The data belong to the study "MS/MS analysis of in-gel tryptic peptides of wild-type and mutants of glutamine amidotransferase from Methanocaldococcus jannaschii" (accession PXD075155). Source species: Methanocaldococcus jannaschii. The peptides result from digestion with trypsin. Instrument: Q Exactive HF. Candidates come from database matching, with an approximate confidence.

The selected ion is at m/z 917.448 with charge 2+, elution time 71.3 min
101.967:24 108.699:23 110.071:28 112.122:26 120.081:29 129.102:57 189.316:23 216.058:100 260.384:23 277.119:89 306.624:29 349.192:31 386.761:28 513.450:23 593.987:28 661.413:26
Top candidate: FEILAHSDICQVEAMK (confidence 60%)
Observed mass: 1832.881 Da
Identified fragments: {"imm. H": 110.07, "imm. F": 120.08, "y1-H2O": 129.10, "b2": 277.12, "y3": 349.19}